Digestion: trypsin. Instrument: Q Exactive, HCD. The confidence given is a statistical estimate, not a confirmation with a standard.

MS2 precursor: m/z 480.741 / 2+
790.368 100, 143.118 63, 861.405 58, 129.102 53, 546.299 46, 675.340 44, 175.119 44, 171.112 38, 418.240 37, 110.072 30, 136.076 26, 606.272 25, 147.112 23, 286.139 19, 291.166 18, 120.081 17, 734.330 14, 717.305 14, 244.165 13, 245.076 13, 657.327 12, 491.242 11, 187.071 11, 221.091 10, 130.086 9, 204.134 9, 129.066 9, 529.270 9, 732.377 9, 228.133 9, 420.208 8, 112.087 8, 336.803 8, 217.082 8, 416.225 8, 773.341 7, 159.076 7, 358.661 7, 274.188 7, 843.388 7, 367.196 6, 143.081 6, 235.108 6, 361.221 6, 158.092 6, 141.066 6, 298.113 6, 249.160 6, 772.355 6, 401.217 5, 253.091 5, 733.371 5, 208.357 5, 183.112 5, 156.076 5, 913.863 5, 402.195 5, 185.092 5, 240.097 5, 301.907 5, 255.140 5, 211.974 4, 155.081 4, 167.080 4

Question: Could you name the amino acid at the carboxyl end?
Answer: The residue is arginine (R).

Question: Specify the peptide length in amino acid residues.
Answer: Residues: 9.

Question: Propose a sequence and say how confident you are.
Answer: VADEQGSVR
Confidence: 0.99
Could also be: none in contention

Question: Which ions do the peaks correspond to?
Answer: y(1)+ (175.119) | y(2)+ (274.188) | y(3)+ (361.221) | y(4)+ (418.240) | y(5)+ (546.299) | y(6)+ (675.340) | y(7)+ (790.368) | y(8)+ (861.405) | b(2)+ (171.112) | b(3)+ (286.139) | y(1)-NH3+ (158.092) | y(4)-NH3+ (401.217) | y(5)-NH3+ (529.270) | y(6)-H2O+ (657.327) | y(7)-H2O+ (772.355) | y(7)-NH3+ (773.341) | y(8)-H2O+ (843.388) | a(2)+ (143.118) | int(AD-CO) (159.076) | int(AD) (187.071) | int(DE-CO) (217.082) | int(DE) (245.076) | imm(R-NH3) (112.087)

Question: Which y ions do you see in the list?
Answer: y1, y2, y3, y4, y5, y6, y7 and y8.